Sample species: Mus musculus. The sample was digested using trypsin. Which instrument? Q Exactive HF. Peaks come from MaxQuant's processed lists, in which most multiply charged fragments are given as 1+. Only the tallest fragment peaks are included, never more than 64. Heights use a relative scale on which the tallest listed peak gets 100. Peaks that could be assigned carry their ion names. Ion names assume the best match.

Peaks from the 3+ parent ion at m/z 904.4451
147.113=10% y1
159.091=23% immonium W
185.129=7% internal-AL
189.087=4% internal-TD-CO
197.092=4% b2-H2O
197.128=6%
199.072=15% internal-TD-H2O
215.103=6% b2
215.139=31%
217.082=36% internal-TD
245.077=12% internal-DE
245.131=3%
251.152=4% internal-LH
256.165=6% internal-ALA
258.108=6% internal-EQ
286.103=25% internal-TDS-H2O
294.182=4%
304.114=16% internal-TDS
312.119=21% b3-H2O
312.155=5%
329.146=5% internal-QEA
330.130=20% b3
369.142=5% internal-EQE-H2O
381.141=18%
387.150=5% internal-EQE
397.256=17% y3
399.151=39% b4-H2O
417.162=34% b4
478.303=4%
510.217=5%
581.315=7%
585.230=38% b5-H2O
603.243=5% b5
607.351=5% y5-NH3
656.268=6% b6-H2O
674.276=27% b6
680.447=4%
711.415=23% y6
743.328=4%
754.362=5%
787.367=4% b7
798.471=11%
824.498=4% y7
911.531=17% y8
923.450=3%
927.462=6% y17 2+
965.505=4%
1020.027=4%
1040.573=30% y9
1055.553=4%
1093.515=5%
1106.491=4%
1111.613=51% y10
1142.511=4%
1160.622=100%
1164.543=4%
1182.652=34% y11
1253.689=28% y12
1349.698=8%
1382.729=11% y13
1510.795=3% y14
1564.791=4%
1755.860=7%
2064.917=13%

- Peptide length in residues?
  25 residues in total.

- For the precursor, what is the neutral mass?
  Computed: 2710.313 Da. Method: (m/z − 1.00728) × 3.

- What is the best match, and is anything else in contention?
  (ac)-ATDSWALAVDEQEAAAESLSNLHLK 99%